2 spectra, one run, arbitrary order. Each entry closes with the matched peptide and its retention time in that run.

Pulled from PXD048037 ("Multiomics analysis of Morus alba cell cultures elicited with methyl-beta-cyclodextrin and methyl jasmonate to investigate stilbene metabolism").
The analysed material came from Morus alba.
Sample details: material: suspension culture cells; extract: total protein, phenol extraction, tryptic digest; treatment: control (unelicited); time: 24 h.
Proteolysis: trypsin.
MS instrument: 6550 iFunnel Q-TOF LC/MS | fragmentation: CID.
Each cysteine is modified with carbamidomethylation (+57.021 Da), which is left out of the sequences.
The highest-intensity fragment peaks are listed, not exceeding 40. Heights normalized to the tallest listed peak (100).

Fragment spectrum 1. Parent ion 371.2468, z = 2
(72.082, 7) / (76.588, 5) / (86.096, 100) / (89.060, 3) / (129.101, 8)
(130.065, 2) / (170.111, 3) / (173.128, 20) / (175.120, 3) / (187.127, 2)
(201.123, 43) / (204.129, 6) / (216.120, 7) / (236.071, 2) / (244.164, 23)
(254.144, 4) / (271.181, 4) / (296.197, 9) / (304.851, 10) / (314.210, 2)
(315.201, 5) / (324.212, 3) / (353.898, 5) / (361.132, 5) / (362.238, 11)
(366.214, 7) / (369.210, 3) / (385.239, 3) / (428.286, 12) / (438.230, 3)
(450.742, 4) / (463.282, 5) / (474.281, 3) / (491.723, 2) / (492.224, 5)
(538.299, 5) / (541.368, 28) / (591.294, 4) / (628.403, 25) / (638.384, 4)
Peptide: LSLAIPK (confidence 95%)
Matched peaks: y2 244.164; y4 428.286; y5 541.368; y6 628.403; b2 201.123; b3 314.210; b4 385.239; y1-H2O 129.101; b3-H2O 296.197; a2 173.128; precursor-H2O 2+ 362.238; immonium L/I 86.096
tR = 51.4 min

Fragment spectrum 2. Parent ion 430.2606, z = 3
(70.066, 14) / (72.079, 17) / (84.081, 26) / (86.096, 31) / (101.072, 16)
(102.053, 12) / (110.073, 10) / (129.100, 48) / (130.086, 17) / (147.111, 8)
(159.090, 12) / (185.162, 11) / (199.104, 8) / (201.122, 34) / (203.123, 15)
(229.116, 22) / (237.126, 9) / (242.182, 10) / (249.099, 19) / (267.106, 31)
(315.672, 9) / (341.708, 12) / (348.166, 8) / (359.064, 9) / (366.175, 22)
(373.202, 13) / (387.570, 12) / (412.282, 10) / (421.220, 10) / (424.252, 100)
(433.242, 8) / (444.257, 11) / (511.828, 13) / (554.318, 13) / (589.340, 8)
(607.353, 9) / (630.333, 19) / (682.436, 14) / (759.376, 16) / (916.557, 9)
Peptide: EHVIKPVIPEK (confidence 99%)
Matched peaks: y1 147.111; y3 373.202; y6 2+ 341.708; y9 2+ 511.828; b2 267.106; b3 366.175; b5 607.353; b8 916.557; y1-H2O 129.100; y1-NH3 130.086; b2-H2O 249.099; b3-H2O 348.166; b5-H2O 589.340; a1 102.053; precursor-H2O 3+ 424.252; IK internal 242.182; immonium P 70.066; immonium V 72.079; immonium K-NH3 84.081; immonium L/I 86.096; immonium H 110.073
tR = 30.7 min